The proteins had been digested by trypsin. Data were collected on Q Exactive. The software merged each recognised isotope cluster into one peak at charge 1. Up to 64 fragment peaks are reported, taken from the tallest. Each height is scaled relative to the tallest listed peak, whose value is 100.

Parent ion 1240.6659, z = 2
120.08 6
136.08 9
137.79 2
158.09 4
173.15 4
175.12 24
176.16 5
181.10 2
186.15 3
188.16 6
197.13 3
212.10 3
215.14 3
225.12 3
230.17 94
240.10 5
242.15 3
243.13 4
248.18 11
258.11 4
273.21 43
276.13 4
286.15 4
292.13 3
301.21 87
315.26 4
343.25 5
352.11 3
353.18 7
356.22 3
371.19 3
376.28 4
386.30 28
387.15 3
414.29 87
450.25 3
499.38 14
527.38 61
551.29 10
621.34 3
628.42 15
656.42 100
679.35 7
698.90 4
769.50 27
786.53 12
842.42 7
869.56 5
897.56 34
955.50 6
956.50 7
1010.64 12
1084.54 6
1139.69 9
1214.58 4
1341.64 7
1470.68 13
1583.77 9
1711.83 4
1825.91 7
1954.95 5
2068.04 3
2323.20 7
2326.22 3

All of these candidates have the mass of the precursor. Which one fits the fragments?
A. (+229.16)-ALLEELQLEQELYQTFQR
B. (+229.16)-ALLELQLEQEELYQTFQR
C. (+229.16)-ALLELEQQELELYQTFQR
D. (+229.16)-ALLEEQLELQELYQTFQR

It is B, (+229.16)-ALLELQLEQEELYQTFQR. Matched b and y ions per candidate: 13 for A, 19 for B, 13 for C and 11 for D.

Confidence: 99%
Peak assignments:
| m/z | ion |
|---|---|
| 175.12 | y(1) |
| 450.25 | y(3) |
| 551.29 | y(4) |
| 679.35 | y(5) |
| 842.42 | y(6) |
| 955.50 | y(7) |
| 1084.54 | y(8) |
| 1341.64 | y(10) |
| 1470.68 | y(11) |
| 1583.77 | y(12) |
| 1711.83 | y(13) |
| 301.21 | b(1) |
| 414.29 | b(2) |
| 527.38 | b(3) |
| 656.42 | b(4) |
| 769.50 | b(5) |
| 897.56 | b(6) |
| 1010.64 | b(7) |
| 1139.69 | b(8) |
| 158.09 | y(1)-NH3 |
| 286.15 | y(2)-NH3 |
| 273.21 | a(1) |
| 386.30 | a(2) |
| 499.38 | a(3) |
| 628.42 | a(4) |
| 869.56 | a(6) |
| 215.14 | LE-CO internal |
| 225.12 | LE-H2O internal |
| 240.10 | EQ-H2O internal |
| 242.15 | LQ internal |
| 243.13 | LE internal |
| 258.11 | EQ internal |
| 276.13 | FQ internal |
| 292.13 | YQ internal |
| 353.18 | ELQ-H2O internal |
| 356.22 | LLE internal |
| 371.19 | ELQ internal |
| 387.15 | EQE internal |
| 120.08 | Imm-F |
| 136.08 | Imm-Y |
| 230.17 | intact tag |
| 956.50 | y(7) 13C |